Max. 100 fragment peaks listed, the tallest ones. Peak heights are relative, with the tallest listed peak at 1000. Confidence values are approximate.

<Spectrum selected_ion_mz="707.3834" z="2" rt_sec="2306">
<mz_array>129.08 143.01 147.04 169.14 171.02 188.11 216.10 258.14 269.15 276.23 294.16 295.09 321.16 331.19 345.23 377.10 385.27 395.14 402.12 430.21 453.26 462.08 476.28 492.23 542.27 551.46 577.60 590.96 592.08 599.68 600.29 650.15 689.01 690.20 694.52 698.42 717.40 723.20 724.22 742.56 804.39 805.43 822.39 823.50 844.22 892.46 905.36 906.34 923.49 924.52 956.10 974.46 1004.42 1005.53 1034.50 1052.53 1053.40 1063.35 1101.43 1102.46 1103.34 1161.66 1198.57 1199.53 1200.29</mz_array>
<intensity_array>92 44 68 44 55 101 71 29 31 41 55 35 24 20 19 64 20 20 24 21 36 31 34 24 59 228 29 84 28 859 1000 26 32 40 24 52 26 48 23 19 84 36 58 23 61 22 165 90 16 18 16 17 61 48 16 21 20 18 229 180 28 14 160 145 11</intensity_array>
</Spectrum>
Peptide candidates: {"NTPPVTSLQVTEK": "near certain, 99%"}
Molecular formula: C61H104N16O22
Calculated mass: 1412.7511 Da
Precursor mass error: +0.8 ppm
Matched intensity: 60%
Bond coverage: 9 of 12
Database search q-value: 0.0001
Precursor neutral mass: 1412.752 Da
Residues whose order the peaks leave open: N1-T2, L8-Q9, T11-E12
Fragment ions: y11^2+ at 600.29 | y10 at 1101.43 | y10^2+ at 551.46 | y10 M+1 at 1102.46 | y8 at 905.36 | y11 at 1198.57 | y11 M+1 at 1199.53 | a2 at 188.11 | y1-18 at 129.08 | y8 M+1 at 906.34 | y7 at 804.39 | y11-18^2+ at 590.96 | b2 at 216.10 | y1 at 147.04 | y3 at 377.10 | y9 at 1004.42 | p-18^2+ at 698.42 | y9 M+1 at 1005.53 | y8^2+ at 453.26 | y7 M+1 at 805.43 | y4 at 476.28 | y2-18 at 258.14 | y6 at 717.40 | b5-17 at 492.23

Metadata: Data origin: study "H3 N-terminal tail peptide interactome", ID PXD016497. Sampled organism(s): Xenopus laevis. Sample details: material: egg extract; extract: biotinylated H3.3 N-terminal tail peptide pull-down, streptavidin beads. Digest: trypsin. The fragmentation method was HCD, and the measurements were made on Orbitrap Fusion. The fragment scans are low resolution (about ±0.5 m/z).